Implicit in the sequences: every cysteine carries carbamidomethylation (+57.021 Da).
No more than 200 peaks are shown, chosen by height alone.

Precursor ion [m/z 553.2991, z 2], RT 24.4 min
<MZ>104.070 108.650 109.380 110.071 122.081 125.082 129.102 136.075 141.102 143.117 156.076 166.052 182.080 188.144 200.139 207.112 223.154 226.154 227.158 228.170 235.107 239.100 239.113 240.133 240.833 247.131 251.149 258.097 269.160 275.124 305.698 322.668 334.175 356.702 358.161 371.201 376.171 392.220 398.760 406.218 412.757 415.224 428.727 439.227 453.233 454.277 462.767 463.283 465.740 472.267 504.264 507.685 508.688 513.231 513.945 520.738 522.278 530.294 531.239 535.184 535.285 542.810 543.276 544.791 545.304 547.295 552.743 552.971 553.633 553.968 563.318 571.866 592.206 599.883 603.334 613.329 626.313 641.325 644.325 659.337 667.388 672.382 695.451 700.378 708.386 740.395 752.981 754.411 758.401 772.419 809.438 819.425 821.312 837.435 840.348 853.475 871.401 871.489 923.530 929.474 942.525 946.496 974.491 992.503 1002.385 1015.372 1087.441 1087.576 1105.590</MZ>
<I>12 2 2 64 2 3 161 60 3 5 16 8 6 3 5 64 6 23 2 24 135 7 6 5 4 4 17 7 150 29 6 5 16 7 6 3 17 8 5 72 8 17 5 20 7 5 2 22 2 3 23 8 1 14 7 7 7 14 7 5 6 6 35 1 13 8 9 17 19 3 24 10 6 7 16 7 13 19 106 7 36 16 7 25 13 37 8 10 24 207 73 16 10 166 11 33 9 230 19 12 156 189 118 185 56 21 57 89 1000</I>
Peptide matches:
* YAVKTHHHL 0.99
Modified residues: none; Molecular formula: C51H76N16O12; Bond coverage: 8 of 8; From protein: Extracellular matrix protein 1 (ECM1, Q16610); Observed mass: 1104.584 Da
Fragment assignments: 110.071 (imm. H), 136.075 (imm. Y), 207.112 (a2), 228.170 (VK internal), 235.107 (b2), 239.113 (TH internal), 247.131 (HH-CO internal), 251.149 (y2-H2O), 269.160 (y2), 275.124 (HH internal), 322.668 (y5²⁺), 334.175 (b3), 358.161 (THH-H2O internal), 376.171 (THH internal), 406.218 (y3), 504.264 (KTHH internal), 513.231 (THHH internal), 543.276 (y4), 545.304 (b5-H2O), 563.318 (b5), 626.313 (y5-H2O), 644.325 (y5), 672.382 (a6), 700.378 (b6), 754.411 (y6-H2O), 772.419 (y6), 809.438 (a7), 819.425 (b7-H2O), 837.435 (b7), 853.475 (y7-H2O), 871.489 (y7), 942.525 (y8), 946.496 (a8), 974.491 (b8), 1105.590 (precursor)

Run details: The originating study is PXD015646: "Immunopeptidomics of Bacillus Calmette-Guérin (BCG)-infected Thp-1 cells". PMA-differentiated THP-1 cells infected with BCG-GFP; lysis, immunoprecipitation with W6/32 (HLA class I), acid elution, RP-HPLC cleanup into two pooled fractions (odd/even); nanoLC-MS/MS on Orbitrap Fusion Lumos, HCD, searched with no enzyme specificity. The sample: organism: Homo sapiens infected with Mycobacterium bovis BCG; strain: THP-1; material: macrophage-like cells (PMA-differentiated); treatment: infection with BCG-GFP; extract: HLA class I-bound peptides (W6/32 immunoprecipitation); fraction: pooled odd HPLC fractions. The analysis was done without digesting the sample with a protease. The experiment used Orbitrap Fusion Lumos as its mass spectrometer.